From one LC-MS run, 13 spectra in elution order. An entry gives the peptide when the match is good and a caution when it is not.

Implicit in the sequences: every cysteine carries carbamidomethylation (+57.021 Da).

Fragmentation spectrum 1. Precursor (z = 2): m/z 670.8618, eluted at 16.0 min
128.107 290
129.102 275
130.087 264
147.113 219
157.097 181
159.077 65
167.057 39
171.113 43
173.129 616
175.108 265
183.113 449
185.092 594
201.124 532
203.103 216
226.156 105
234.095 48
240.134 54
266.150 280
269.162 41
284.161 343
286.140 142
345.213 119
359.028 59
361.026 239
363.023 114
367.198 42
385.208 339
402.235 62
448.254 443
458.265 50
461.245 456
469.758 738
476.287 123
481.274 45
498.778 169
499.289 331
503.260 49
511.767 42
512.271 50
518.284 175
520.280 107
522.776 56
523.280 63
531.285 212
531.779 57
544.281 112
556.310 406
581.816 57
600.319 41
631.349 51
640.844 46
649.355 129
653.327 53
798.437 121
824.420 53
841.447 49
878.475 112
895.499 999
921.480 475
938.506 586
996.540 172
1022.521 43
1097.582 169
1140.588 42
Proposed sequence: VTTTPK(+43.01)NGPGPTK
Conf.: 0.75
Next best: (+43.01)-VTTTPKNGPGPTK (prob. 0.25)
The site of the modification is ambiguous.
Peaks accounted for under the best match:
128.107 290 ?
129.102 275 y(1)-H2O+
130.087 264 y(1)-NH3+
147.113 219 y(1)+
157.097 181 ?
159.077 65 ?
167.057 39 ?
171.113 43 ?
173.129 616 a(2)+
175.108 265 int. TT-CO
183.113 449 b(2)-H2O+
185.092 594 int. TT-H2O
201.124 532 b(2)+
203.103 216 int. TT
226.156 105 ?
234.095 48 ?
240.134 54 ?
266.150 280 ?
269.162 41 int. PK(+43.01)
284.161 343 b(3)-H2O+
286.140 142 ?
345.213 119 y(3)+
359.028 59 ?
361.026 239 ?
363.023 114 ?
367.198 42 ?
385.208 339 b(4)-H2O+
402.235 62 y(4)+
448.254 443 ?
458.265 50 ?
461.245 456 b(9)-H2O++
469.758 738 y(9)++
476.287 123 ?
481.274 45 y(5)-H2O+
498.778 169 ?
499.289 331 y(5)+
503.260 49 ?
511.767 42 y(10)-NH3++
512.271 50 y(10)-NH3++ isotope
518.284 175 ?
520.280 107 y(10)++
522.776 56 ?
523.280 63 ?
531.285 212 ?
531.779 57 ?
544.281 112 ?
556.310 406 y(6)+
581.816 57 ?
600.319 41 ?
631.349 51 ?
640.844 46 ?
649.355 129 ?
653.327 53 y(7)-NH3+
798.437 121 ?
824.420 53 b(8)-H2O+
841.447 49 y(8)+
878.475 112 ?
895.499 999 ?
921.480 475 b(9)-H2O+
938.506 586 y(9)+
996.540 172 ?
1022.521 43 y(10)-NH3+
1097.582 169 ?
1140.588 42 ?

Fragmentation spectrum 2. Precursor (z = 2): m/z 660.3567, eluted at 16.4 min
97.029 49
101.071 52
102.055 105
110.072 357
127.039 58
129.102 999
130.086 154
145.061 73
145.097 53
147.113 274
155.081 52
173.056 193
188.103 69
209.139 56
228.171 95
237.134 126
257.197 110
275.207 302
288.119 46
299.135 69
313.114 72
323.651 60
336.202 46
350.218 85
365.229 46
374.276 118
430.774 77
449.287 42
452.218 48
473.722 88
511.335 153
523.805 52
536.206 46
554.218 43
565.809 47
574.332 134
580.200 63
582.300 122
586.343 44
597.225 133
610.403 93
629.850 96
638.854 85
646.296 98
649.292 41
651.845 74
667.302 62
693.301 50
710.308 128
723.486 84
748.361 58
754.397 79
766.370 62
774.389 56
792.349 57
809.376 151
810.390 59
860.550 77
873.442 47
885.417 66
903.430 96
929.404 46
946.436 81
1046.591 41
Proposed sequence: (+43.01)-ETGEHLVHVKK
Conf.: 0.99
Formula: C57H94N18O18
Cleavages seen: 9 of 10
Peaks accounted for:
97.029 49 ?
101.071 52 ?
102.055 105 immonium E
110.072 357 immonium H
127.039 58 ?
129.102 999 y(1)-H2O+
130.086 154 y(1)-NH3+
145.061 73 a(1)+
145.097 53 ?
147.113 274 y(1)+
155.081 52 ?
173.056 193 b(1)+
188.103 69 ?
209.139 56 int. VH-CO
228.171 95 int. VK
237.134 126 int. VH
257.197 110 y(2)-H2O+
275.207 302 y(2)+
288.119 46 int. TGE
299.135 69 ?
313.114 72 b(3)-H2O+
323.651 60 ?
336.202 46 int. VHV
350.218 85 int. HLV
365.229 46 int. HVK
374.276 118 y(3)+
430.774 77 y(7)++
449.287 42 int. LVHV
452.218 48 ?
473.722 88 b(8)++
511.335 153 y(4)+
523.805 52 y(9)++
536.206 46 ?
554.218 43 ?
565.809 47 ?
574.332 134 y(10)++
580.200 63 ?
582.300 122 ?
586.343 44 ?
597.225 133 b(5)+
610.403 93 y(5)+
629.850 96 ?
638.854 85 ?
646.296 98 ?
649.292 41 ?
651.845 74 precursor-NH3++
667.302 62 ?
693.301 50 ?
710.308 128 b(6)+
723.486 84 y(6)+
748.361 58 ?
754.397 79 ?
766.370 62 ?
774.389 56 ?
792.349 57 ?
809.376 151 b(7)+
810.390 59 ?
860.550 77 y(7)+
873.442 47 ?
885.417 66 ?
903.430 96 ?
929.404 46 ?
946.436 81 b(8)+
1046.591 41 ?

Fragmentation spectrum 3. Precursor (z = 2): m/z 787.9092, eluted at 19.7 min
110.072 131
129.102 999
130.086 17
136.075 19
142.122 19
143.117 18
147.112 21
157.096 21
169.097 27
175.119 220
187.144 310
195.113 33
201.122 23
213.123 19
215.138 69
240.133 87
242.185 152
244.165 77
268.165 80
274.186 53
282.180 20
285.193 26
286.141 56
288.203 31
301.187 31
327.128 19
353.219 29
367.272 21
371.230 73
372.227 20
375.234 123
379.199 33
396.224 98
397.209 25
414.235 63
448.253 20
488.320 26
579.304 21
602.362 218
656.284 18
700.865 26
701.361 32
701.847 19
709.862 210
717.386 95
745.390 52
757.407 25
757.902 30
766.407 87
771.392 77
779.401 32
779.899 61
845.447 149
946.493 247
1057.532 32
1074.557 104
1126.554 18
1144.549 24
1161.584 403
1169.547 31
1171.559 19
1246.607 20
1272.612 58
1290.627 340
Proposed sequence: (+43.01)-LKESQTQDNITVR
Conf.: 0.99
Formula: C64H111N21O25
Cleavages seen: 12 of 12
Peaks accounted for:
110.072 131 ?
129.102 999 a(1)+
130.086 17 ?
136.075 19 ?
142.122 19 ?
143.117 18 ?
147.112 21 ?
157.096 21 b(1)+
169.097 27 ?
175.119 220 y(1)+
187.144 310 int. IT-CO
195.113 33 ?
201.122 23 int. TV
213.123 19 ?
215.138 69 int. IT
240.133 87 ?
242.185 152 ?
244.165 77 ?
268.165 80 b(2)-NH3+
274.186 53 y(2)+
282.180 20 ?
285.193 26 b(2)+
286.141 56 ?
288.203 31 ?
301.187 31 ?
327.128 19 ?
353.219 29 ?
367.272 21 ?
371.230 73 ?
372.227 20 ?
375.234 123 y(3)+
379.199 33 ?
396.224 98 b(3)-H2O+
397.209 25 b(3)-NH3+
414.235 63 b(3)+
448.253 20 ?
488.320 26 y(4)+
579.304 21 ?
602.362 218 y(5)+
656.284 18 ?
700.865 26 ?
701.361 32 y(12)-NH3++
701.847 19 ?
709.862 210 y(12)++
717.386 95 y(6)+
745.390 52 ?
757.407 25 ?
757.902 30 ?
766.407 87 ?
771.392 77 ?
779.401 32 precursor-NH3++
779.899 61 ?
845.447 149 y(7)+
946.493 247 y(8)+
1057.532 32 y(9)-NH3+
1074.557 104 y(9)+
1126.554 18 ?
1144.549 24 y(10)-NH3+
1161.584 403 y(10)+
1169.547 31 ?
1171.559 19 ?
1246.607 20 ?
1272.612 58 y(11)-H2O+
1290.627 340 y(11)+

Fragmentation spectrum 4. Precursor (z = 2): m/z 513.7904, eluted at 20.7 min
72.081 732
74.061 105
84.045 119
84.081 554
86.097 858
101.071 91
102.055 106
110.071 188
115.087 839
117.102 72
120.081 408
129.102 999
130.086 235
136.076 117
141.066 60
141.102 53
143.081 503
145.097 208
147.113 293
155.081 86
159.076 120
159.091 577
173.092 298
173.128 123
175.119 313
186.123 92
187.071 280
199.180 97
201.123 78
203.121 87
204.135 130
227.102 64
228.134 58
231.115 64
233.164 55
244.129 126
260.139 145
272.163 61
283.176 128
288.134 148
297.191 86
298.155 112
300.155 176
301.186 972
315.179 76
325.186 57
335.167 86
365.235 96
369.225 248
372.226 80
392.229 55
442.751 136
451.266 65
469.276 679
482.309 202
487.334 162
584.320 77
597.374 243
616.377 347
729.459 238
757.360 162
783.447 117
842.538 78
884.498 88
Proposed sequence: (+43.01)-VTWKPAPGK
Conf.: 0.99
Formula: C48H75N13O12
Cleavages seen: 8 of 8
Peaks accounted for:
72.081 732 immonium V
74.061 105 immonium T
84.045 119 ?
84.081 554 immonium K-NH3
86.097 858 ?
101.071 91 ?
102.055 106 ?
110.071 188 ?
115.087 839 a(1)+
117.102 72 ?
120.081 408 ?
129.102 999 y(1)-H2O+
130.086 235 y(1)-NH3+
136.076 117 ?
141.066 60 ?
141.102 53 ?
143.081 503 b(1)+
145.097 208 ?
147.113 293 y(1)+
155.081 86 int. PG
159.076 120 ?
159.091 577 immonium W
173.092 298 ?
173.128 123 ?
175.119 313 ?
186.123 92 y(2)-H2O+
187.071 280 ?
199.180 97 ?
201.123 78 ?
203.121 87 ?
204.135 130 y(2)+
227.102 64 ?
228.134 58 ?
231.115 64 ?
233.164 55 ?
244.129 126 b(2)+
260.139 145 int. TW-CO
272.163 61 ?
283.176 128 y(3)-H2O+
288.134 148 int. TW
297.191 86 int. KPA
298.155 112 ?
300.155 176 ?
301.186 972 y(3)+
315.179 76 int. WK
325.186 57 ?
335.167 86 ?
365.235 96 ?
369.225 248 ?
372.226 80 y(4)+
392.229 55 y(7)++
442.751 136 y(8)++
451.266 65 ?
469.276 679 y(5)+
482.309 202 ?
487.334 162 ?
584.320 77 ?
597.374 243 y(6)+
616.377 347 ?
729.459 238 ?
757.360 162 ?
783.447 117 y(7)+
842.538 78 ?
884.498 88 y(8)+

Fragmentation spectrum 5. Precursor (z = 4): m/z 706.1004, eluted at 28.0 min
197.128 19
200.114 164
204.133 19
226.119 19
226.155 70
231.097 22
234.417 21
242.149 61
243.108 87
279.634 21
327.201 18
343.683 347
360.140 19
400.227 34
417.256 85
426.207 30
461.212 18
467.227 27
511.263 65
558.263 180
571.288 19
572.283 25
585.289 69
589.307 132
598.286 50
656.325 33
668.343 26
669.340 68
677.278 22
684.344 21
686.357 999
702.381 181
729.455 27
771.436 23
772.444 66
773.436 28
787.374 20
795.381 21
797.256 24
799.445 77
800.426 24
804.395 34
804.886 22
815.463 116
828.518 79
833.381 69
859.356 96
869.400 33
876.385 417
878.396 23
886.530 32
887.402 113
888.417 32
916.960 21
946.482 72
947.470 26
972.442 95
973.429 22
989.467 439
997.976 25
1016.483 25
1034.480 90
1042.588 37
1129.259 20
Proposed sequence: (+43.01)-RPVDSYDIPKTEEASSGFLPGDRNK
Conf.: 0.90
Formula: C121H189N35O43
Cleavages seen: 11 of 24
Peaks accounted for:
197.128 19 int. PV
200.114 164 b(1)+
204.133 19 ?
226.119 19 ?
226.155 70 int. PK
231.097 22 int. TE
234.417 21 ?
242.149 61 ?
243.108 87 ?
279.634 21 ?
327.201 18 int. PKT
343.683 347 y(6)++
360.140 19 int. TEE
400.227 34 y(7)++
417.256 85 y(3)+
426.207 30 int. PGDR
461.212 18 ?
467.227 27 ?
511.263 65 b(4)+
558.263 180 ?
571.288 19 y(5)-H2O+
572.283 25 y(5)-NH3+
585.289 69 int. PKTEE
589.307 132 y(5)+
598.286 50 b(5)+
656.325 33 y(24)++++
668.343 26 y(6)-H2O+
669.340 68 y(6)-NH3+
677.278 22 int. PVDSYD
684.344 21 ?
686.357 999 y(6)+
702.381 181 ?
729.455 27 ?
771.436 23 ?
772.444 66 ?
773.436 28 ?
787.374 20 b(13)++
795.381 21 y(15)-H2O++
797.256 24 ?
799.445 77 y(7)+
800.426 24 ?
804.395 34 y(15)++
804.886 22 ?
815.463 116 ?
828.518 79 ?
833.381 69 ?
859.356 96 b(7)-NH3+
869.400 33 ?
876.385 417 b(7)+
878.396 23 ?
886.530 32 ?
887.402 113 ?
888.417 32 ?
916.960 21 y(17)++
946.482 72 ?
947.470 26 ?
972.442 95 b(8)-NH3+
973.429 22 ?
989.467 439 b(8)+
997.976 25 ?
1016.483 25 ?
1034.480 90 ?
1042.588 37 ?
1129.259 20 ?

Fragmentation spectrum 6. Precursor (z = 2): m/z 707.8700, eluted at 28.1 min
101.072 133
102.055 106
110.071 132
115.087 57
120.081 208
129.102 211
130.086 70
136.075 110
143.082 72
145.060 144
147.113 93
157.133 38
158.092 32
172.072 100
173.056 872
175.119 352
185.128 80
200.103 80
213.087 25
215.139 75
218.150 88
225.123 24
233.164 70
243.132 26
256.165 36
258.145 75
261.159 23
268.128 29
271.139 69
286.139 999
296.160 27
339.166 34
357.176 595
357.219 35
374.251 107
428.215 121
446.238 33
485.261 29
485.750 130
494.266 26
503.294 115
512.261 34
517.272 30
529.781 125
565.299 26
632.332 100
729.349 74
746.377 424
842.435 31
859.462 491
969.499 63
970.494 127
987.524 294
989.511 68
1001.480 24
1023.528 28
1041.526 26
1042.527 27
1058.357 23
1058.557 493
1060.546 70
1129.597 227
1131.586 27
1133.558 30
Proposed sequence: (+43.01)-ELAAQLNEEAKR
Conf.: 0.99
Formula: C58H99N19O22
Cleavages seen: 10 of 11
Peaks accounted for:
101.072 133 immonium Q
102.055 106 immonium E
110.071 132 ?
115.087 57 int. AA-CO
120.081 208 ?
129.102 211 ?
130.086 70 ?
136.075 110 ?
143.082 72 int. AA
145.060 144 a(1)+
147.113 93 ?
157.133 38 int. LA-CO
158.092 32 y(1)-NH3+
172.072 100 ?
173.056 872 b(1)+
175.119 352 y(1)+
185.128 80 int. LA
200.103 80 int. AQ
213.087 25 ?
215.139 75 ?
218.150 88 ?
225.123 24 ?
233.164 70 ?
243.132 26 ?
256.165 36 int. LAA
258.145 75 a(2)+
261.159 23 ?
268.128 29 b(2)-H2O+
271.139 69 int. AAQ
286.139 999 b(2)+
296.160 27 ?
339.166 34 b(3)-H2O+
357.176 595 b(3)+
357.219 35 y(3)-NH3+
374.251 107 y(3)+
428.215 121 b(4)+
446.238 33 ?
485.261 29 y(8)-H2O++
485.750 130 y(8)-NH3++
494.266 26 y(8)++
503.294 115 y(4)+
512.261 34 ?
517.272 30 ?
529.781 125 y(9)++
565.299 26 y(10)++
632.332 100 y(5)+
729.349 74 y(6)-NH3+
746.377 424 y(6)+
842.435 31 y(7)-NH3+
859.462 491 y(7)+
969.499 63 y(8)-H2O+
970.494 127 y(8)-NH3+
987.524 294 y(8)+
989.511 68 ?
1001.480 24 ?
1023.528 28 ?
1041.526 26 y(9)-NH3+
1042.527 27 y(9)-NH3+ isotope
1058.357 23 ?
1058.557 493 y(9)+
1060.546 70 ?
1129.597 227 y(10)+
1131.586 27 ?
1133.558 30 ?

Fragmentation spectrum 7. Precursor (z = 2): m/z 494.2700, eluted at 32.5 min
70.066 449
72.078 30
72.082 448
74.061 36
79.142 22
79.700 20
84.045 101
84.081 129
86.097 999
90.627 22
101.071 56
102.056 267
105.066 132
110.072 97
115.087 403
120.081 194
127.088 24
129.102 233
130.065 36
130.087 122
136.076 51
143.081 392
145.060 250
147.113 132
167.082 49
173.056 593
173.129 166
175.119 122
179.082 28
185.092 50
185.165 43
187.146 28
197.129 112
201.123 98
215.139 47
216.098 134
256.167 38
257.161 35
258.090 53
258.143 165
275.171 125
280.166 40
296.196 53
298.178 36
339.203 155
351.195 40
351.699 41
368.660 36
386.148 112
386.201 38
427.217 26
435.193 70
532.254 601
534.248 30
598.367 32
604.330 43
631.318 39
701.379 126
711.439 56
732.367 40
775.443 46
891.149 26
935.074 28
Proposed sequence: (+43.01)-VLTVPCQK
Conf.: 0.99
Formula: C42H74N12O13S
Cleavages seen: 6 of 7
Peaks accounted for:
70.066 449 immonium P
72.078 30 ?
72.082 448 immonium V
74.061 36 immonium T
79.142 22 ?
79.700 20 ?
84.045 101 immonium Q-NH3
84.081 129 immonium K-NH3
86.097 999 immonium L/I
90.627 22 ?
101.071 56 immonium Q
102.056 267 ?
105.066 132 ?
110.072 97 ?
115.087 403 a(1)+
120.081 194 ?
127.088 24 ?
129.102 233 y(1)-H2O+
130.065 36 ?
130.087 122 y(1)-NH3+
136.076 51 ?
143.081 392 b(1)+
145.060 250 ?
147.113 132 y(1)+
167.082 49 ?
173.056 593 ?
173.129 166 int. TV-CO
175.119 122 ?
179.082 28 ?
185.092 50 ?
185.165 43 ?
187.146 28 int. LT-CO
197.129 112 int. VP
201.123 98 int. TV
215.139 47 int. LT
216.098 134 ?
256.167 38 b(2)+
257.161 35 y(2)-H2O+
258.090 53 int. PC
258.143 165 y(2)-NH3+
275.171 125 y(2)+
280.166 40 int. TVP-H2O
296.196 53 ?
298.178 36 int. TVP
339.203 155 b(3)-H2O+
351.195 40 ?
351.699 41 ?
368.660 36 ?
386.148 112 int. PCQ
386.201 38 ?
427.217 26 ?
435.193 70 ?
532.254 601 y(4)+
534.248 30 ?
598.367 32 ?
604.330 43 ?
631.318 39 y(5)+
701.379 126 ?
711.439 56 ?
732.367 40 y(6)+
775.443 46 ?
891.149 26 ?
935.074 28 ?

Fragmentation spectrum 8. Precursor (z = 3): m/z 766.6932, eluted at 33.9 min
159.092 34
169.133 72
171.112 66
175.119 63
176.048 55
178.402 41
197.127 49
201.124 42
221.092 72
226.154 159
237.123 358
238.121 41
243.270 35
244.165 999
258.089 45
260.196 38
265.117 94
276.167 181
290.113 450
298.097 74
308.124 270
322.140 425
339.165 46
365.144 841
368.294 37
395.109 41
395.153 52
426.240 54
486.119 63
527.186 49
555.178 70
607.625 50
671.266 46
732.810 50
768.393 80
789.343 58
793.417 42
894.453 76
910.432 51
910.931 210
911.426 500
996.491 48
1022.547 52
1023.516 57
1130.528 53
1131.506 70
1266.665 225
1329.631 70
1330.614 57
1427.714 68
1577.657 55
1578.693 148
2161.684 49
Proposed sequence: (+43.01)-TYGLPCHCPFKEGTYSLPK
Conf.: 0.90
Formula: C103H152N26O30S2
Cleavages seen: 7 of 18
Peaks accounted for:
159.092 34 ?
169.133 72 ?
171.112 66 int. GL
175.119 63 ?
176.048 55 ?
178.402 41 ?
197.127 49 ?
201.124 42 int. SL
221.092 72 int. YG
226.154 159 y(2)-H2O+
237.123 358 int. TY-CO
238.121 41 ?
243.270 35 ?
244.165 999 y(2)+
258.089 45 int. PC
260.196 38 ?
265.117 94 int. TY
276.167 181 ?
290.113 450 b(2)-H2O+
298.097 74 int. CH
308.124 270 b(2)+
322.140 425 int. GTY
339.165 46 ?
365.144 841 b(3)+
368.294 37 ?
395.109 41 ?
395.153 52 ?
426.240 54 ?
486.119 63 ?
527.186 49 ?
555.178 70 int. PCHC
607.625 50 ?
671.266 46 ?
732.810 50 ?
768.393 80 ?
789.343 58 ?
793.417 42 ?
894.453 76 y(8)+
910.432 51 ?
910.931 210 y(15)++
911.426 500 ?
996.491 48 ?
1022.547 52 y(9)+
1023.516 57 ?
1130.528 53 ?
1131.506 70 ?
1266.665 225 y(11)+
1329.631 70 ?
1330.614 57 ?
1427.714 68 ?
1577.657 55 ?
1578.693 148 ?
2161.684 49 ?

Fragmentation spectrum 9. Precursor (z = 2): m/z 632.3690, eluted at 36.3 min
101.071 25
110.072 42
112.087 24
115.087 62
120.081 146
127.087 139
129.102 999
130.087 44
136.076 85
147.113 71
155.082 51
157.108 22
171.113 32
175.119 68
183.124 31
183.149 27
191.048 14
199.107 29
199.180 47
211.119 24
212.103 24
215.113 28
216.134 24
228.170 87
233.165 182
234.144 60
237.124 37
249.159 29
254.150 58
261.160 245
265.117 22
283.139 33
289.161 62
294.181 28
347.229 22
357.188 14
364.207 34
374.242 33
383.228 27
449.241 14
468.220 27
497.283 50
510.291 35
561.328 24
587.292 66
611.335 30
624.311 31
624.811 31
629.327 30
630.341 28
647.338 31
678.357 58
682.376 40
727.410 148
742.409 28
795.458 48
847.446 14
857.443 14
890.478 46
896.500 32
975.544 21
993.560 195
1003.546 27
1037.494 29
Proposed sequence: (+43.01)-VKPTLATYLSK
Conf.: 0.99
Formula: C58H98N14O17
Cleavages seen: 10 of 10
Peaks accounted for:
101.071 25 ?
110.072 42 ?
112.087 24 ?
115.087 62 a(1)+
120.081 146 ?
127.087 139 ?
129.102 999 y(1)-H2O+
130.087 44 y(1)-NH3+
136.076 85 immonium Y
147.113 71 y(1)+
155.082 51 ?
157.108 22 ?
171.113 32 ?
175.119 68 ?
183.124 31 ?
183.149 27 ?
191.048 14 ?
199.107 29 ?
199.180 47 ?
211.119 24 ?
212.103 24 ?
215.113 28 ?
216.134 24 y(2)-H2O+
228.170 87 ?
233.165 182 ?
234.144 60 y(2)+
237.124 37 ?
249.159 29 ?
254.150 58 b(2)-NH3+
261.160 245 ?
265.117 22 ?
283.139 33 ?
289.161 62 ?
294.181 28 ?
347.229 22 y(3)+
357.188 14 ?
364.207 34 ?
374.242 33 ?
383.228 27 int. PTLA
449.241 14 int. LATY
468.220 27 ?
497.283 50 y(9)++
510.291 35 y(4)+
561.328 24 y(10)++
587.292 66 ?
611.335 30 y(5)+
624.311 31 ?
624.811 31 ?
629.327 30 ?
630.341 28 ?
647.338 31 int. PTLATY
678.357 58 ?
682.376 40 y(6)+
727.410 148 ?
742.409 28 ?
795.458 48 y(7)+
847.446 14 ?
857.443 14 ?
890.478 46 ?
896.500 32 y(8)+
975.544 21 y(9)-H2O+
993.560 195 y(9)+
1003.546 27 ?
1037.494 29 ?

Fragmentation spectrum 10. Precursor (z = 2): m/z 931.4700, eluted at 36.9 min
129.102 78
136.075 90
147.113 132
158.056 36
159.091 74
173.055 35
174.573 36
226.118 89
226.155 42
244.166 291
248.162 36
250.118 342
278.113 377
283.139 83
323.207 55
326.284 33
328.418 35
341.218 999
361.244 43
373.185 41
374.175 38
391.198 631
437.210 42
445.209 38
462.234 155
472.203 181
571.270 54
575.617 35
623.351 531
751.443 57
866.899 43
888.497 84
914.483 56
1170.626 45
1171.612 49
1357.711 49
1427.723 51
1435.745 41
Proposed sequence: (+43.01)-NYLAWYQQKPGQPPK with an M+1 precursor
Conf.: 0.45
Next best: (+43.01)-NYLAWYQ(+0.98)QKPGQPPK (prob. 0.25); (+43.01)-NYLAWYQQ(+0.98)KPGQPPK (prob. 0.15)
Peaks accounted for under the best match:
129.102 78 y(1)-H2O+
136.075 90 immonium Y
147.113 132 y(1)+
158.056 36 b(1)+
159.091 74 immonium W
173.055 35 ?
174.573 36 ?
226.118 89 int. QP
226.155 42 y(2)-H2O+
244.166 291 y(2)+
248.162 36 ?
250.118 342 ?
278.113 377 ?
283.139 83 int. PGQ
323.207 55 y(3)-H2O+
326.284 33 ?
328.418 35 ?
341.218 999 y(3)+
361.244 43 ?
373.185 41 ?
374.175 38 ?
391.198 631 ?
437.210 42 ?
445.209 38 ?
462.234 155 ?
472.203 181 ?
571.270 54 ?
575.617 35 ?
623.351 531 y(6)+
751.443 57 y(7)+
866.899 43 ?
888.497 84 ?
914.483 56 ?
1170.626 45 y(10)+
1171.612 49 ?
1357.711 49 ?
1427.723 51 ?
1435.745 41 ?

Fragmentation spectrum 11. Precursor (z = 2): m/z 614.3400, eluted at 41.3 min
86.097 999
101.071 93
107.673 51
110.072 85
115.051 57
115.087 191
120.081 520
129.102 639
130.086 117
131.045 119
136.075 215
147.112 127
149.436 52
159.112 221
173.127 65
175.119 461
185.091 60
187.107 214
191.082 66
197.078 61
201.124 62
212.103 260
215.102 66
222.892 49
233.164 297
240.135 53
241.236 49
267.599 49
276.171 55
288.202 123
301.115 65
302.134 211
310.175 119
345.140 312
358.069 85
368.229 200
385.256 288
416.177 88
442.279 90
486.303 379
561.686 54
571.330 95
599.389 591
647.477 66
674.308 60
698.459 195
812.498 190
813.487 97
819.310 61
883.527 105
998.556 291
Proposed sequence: (+43.01)-SVDANVLTPIR
Conf.: 0.99
Formula: C52H90N16O18
Cleavages seen: 10 of 10
Peaks accounted for:
86.097 999 immonium L/I
101.071 93 ?
107.673 51 ?
110.072 85 ?
115.051 57 ?
115.087 191 ?
120.081 520 ?
129.102 639 ?
130.086 117 ?
131.045 119 b(1)+
136.075 215 ?
147.112 127 ?
149.436 52 ?
159.112 221 ?
173.127 65 ?
175.119 461 y(1)+
185.091 60 ?
187.107 214 int. VD-CO
191.082 66 ?
197.078 61 ?
201.124 62 ?
212.103 260 b(2)-H2O+
215.102 66 int. VD
222.892 49 ?
233.164 297 ?
240.135 53 ?
241.236 49 ?
267.599 49 ?
276.171 55 ?
288.202 123 y(2)+
301.115 65 int. DAN
302.134 211 ?
310.175 119 ?
345.140 312 b(3)+
358.069 85 ?
368.229 200 y(3)-NH3+
385.256 288 y(3)+
416.177 88 b(4)+
442.279 90 ?
486.303 379 y(4)+
561.686 54 ?
571.330 95 ?
599.389 591 y(5)+
647.477 66 ?
674.308 60 ?
698.459 195 y(6)+
812.498 190 y(7)+
813.487 97 ?
819.310 61 ?
883.527 105 y(8)+
998.556 291 y(9)+

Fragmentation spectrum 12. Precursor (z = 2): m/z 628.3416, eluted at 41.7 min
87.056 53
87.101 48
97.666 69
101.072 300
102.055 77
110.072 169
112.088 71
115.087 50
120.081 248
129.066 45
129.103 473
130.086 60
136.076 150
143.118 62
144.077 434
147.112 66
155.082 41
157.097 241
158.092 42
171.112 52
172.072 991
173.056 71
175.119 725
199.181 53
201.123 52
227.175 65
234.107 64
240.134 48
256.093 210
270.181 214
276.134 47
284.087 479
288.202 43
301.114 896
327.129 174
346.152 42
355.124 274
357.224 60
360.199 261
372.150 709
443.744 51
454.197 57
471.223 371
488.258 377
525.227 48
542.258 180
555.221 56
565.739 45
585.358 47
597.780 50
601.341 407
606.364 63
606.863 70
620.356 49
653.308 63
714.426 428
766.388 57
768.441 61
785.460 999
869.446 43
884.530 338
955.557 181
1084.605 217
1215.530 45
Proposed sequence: (+43.01)-QEAVALLQGQR
Conf.: 0.99
Formula: C52H90N18O18
Cleavages seen: 9 of 10
Peaks accounted for:
87.056 53 ?
87.101 48 ?
97.666 69 ?
101.072 300 immonium Q
102.055 77 immonium E
110.072 169 ?
112.088 71 immonium R-NH3
115.087 50 ?
120.081 248 ?
129.066 45 ?
129.103 473 ?
130.086 60 ?
136.076 150 ?
143.118 62 int. AV-CO
144.077 434 a(1)+
147.112 66 ?
155.082 41 ?
157.097 241 ?
158.092 42 y(1)-NH3+
171.112 52 int. AV
172.072 991 b(1)+
173.056 71 ?
175.119 725 y(1)+
199.181 53 int. LL-CO
201.123 52 ?
227.175 65 int. LL
234.107 64 ?
240.134 48 ?
256.093 210 ?
270.181 214 ?
276.134 47 ?
284.087 479 b(2)-NH3+
288.202 43 ?
301.114 896 b(2)+
327.129 174 ?
346.152 42 ?
355.124 274 b(3)-NH3+
357.224 60 ?
360.199 261 y(3)+
372.150 709 b(3)+
443.744 51 ?
454.197 57 b(4)-NH3+
471.223 371 b(4)+
488.258 377 y(4)+
525.227 48 b(5)-NH3+
542.258 180 b(5)+
555.221 56 ?
565.739 45 ?
585.358 47 ?
597.780 50 ?
601.341 407 y(5)+
606.364 63 ?
606.863 70 ?
620.356 49 ?
653.308 63 ?
714.426 428 y(6)+
766.388 57 ?
768.441 61 y(7)-NH3+
785.460 999 y(7)+
869.446 43 ?
884.530 338 y(8)+
955.557 181 ?
1084.605 217 y(10)+
1215.530 45 ?

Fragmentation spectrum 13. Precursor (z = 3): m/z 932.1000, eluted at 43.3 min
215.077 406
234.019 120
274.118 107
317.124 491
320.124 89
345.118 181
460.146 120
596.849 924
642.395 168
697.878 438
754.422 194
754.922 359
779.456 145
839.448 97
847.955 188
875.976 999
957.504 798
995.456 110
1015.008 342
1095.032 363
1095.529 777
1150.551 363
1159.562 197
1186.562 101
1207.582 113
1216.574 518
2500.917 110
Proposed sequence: (+43.01)-NGFDQCDYGWLSDASVRHPVTVAR with an M+1 precursor
Conf.: 0.90
Formula: C120H177N37O39S
Cleavages seen: 11 of 23
Peaks accounted for:
215.077 406 b(2)+
234.019 120 ?
274.118 107 ?
317.124 491 ?
320.124 89 int. GFD
345.118 181 b(3)-NH3+
460.146 120 b(4)-NH3+
596.849 924 y(11)++
642.395 168 y(6)+
697.878 438 y(13)++
754.422 194 y(14)++
754.922 359 y(14)++ isotope
779.456 145 y(7)+
839.448 97 ?
847.955 188 ?
875.976 999 y(16)++
957.504 798 y(17)++
995.456 110 ?
1015.008 342 y(18)++
1095.032 363 y(19)++
1095.529 777 y(19)++ isotope
1150.551 363 y(20)-NH3++
1159.562 197 ?
1186.562 101 ?
1207.582 113 ?
1216.574 518 y(21)++
2500.917 110 ?

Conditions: This sample is of Homo sapiens origin. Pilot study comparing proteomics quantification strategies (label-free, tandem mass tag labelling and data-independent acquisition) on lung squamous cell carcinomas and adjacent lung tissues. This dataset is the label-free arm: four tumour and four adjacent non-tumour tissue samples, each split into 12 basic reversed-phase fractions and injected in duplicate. For digestion, trypsin was used. The method of fragmentation was HCD.